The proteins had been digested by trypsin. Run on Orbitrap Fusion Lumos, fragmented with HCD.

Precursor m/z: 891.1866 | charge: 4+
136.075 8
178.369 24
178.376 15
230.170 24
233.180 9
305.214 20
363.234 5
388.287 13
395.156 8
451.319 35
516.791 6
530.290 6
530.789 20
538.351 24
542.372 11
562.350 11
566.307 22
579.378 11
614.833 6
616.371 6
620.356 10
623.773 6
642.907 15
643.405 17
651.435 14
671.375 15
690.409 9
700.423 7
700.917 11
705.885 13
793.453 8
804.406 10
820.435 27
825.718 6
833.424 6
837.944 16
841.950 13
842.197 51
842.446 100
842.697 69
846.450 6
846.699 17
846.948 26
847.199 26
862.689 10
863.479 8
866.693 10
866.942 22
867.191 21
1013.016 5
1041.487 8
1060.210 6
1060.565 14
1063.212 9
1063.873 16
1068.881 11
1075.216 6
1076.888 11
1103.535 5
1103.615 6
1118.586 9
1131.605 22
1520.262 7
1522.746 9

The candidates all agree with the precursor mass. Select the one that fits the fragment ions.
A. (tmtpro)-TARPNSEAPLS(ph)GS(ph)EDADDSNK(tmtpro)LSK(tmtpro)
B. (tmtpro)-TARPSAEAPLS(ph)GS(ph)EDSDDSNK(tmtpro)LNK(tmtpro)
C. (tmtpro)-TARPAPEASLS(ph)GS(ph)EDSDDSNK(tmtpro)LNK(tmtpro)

(A)
b and y ions matched: 13 for A, 2 for B and 2 for C.

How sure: near certain, 98%
Interpreted peaks:
451.319,y(1)
538.351,y(2)
651.435,y(3)
542.372,y(4)^2+
642.907,y(6)^2+
700.423,y(7)^2+
793.453,y(9)^2+
1060.565,b(7)
530.789,b(7)^2+
1131.605,b(8)
566.307,b(8)^2+
614.833,b(9)^2+
671.375,b(10)^2+
616.371,b(3)-NH3
705.885,b(11)-H3PO4^2+
1103.615,a(8)
866.693,precursor-H3PO4^4+
305.214,intact tag
643.405,y(6)^2+ M+1
866.942,precursor-H3PO4^4+ M+1
867.191,precursor-H3PO4^4+ M+2